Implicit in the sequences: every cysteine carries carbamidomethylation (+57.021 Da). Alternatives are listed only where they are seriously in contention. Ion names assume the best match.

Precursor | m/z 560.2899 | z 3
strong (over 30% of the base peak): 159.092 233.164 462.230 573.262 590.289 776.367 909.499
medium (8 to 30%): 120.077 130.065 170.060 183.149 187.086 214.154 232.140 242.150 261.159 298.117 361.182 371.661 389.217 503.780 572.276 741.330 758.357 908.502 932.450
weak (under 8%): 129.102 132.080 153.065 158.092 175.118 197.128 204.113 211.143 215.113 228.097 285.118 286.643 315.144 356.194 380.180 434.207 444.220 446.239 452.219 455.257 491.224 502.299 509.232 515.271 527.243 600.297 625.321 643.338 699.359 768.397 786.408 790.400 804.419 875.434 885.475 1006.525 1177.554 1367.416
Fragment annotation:
175.118,y1
232.140,y2
361.182,y3
462.230,y4
590.289,y5
776.367,y6
875.434,y7
932.450,y8
1177.554,y11
261.159,b2
389.217,b3
502.299,b4
804.419,b8
158.092,y1-17
215.113,y2-17
444.220,y4-18
572.276,y5-18
573.262,y5-17
286.643,y5-18^2+
758.357,y6-18
786.408,b8-18
885.475,b9-18
233.164,a2
214.154,internal IQ-28
242.150,internal IQ
315.144,internal WQ
159.092,W immonium
Suggested sequence: FIQLGSTGVWQTEGR, 99%
Monoisotopic mass: 1677.8475 Da
Precursor mass error: +0.2 ppm
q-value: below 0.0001
Source protein: NAD(P)-binding domain-containing protein (SMACR_05872, A0A8S8ZKC5)
Organism: Sordaria macrospora
Precursor neutral mass: 1677.848 Da
Order not shown by the fragments: F1-I2, G5-T7

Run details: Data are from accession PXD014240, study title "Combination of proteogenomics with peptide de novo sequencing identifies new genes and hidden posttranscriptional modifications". The sample is from Sordaria macrospora. The sample: strain: R19027 (wild type); genotype: wild type; genome: PRJNA391581; material: mycelium; time: 7 days; medium: BMM liquid medium; method: trypsin digestion, pH 8. The enzyme used for digestion was trypsin.